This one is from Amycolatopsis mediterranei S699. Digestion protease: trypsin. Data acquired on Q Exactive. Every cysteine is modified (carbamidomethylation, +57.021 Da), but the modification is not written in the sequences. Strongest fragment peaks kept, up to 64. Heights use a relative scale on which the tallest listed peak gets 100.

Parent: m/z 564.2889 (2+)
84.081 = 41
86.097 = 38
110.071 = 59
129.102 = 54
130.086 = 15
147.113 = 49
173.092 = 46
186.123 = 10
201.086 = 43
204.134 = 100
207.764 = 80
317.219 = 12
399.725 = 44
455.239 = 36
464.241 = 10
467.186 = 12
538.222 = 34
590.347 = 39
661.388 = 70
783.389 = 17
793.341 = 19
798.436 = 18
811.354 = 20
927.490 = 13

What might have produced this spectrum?
AEEHATTALGK, 99%

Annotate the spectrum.
147.113 -> y1, 204.134 -> y2, 317.219 -> y3, 590.347 -> y6, 661.388 -> y7, 798.436 -> y8, 399.725 -> y8^2, 927.490 -> y9, 464.241 -> y9^2, 201.086 -> b2, 467.186 -> b4, 538.222 -> b5, 811.354 -> b8, 129.102 -> y1-H2O, 130.086 -> y1-NH3, 186.123 -> y2-H2O, 455.239 -> y9-H2O^2, 793.341 -> b8-H2O, 173.092 -> a2, 84.081 -> immonium K-NH3, 86.097 -> immonium L/I, 110.071 -> immonium H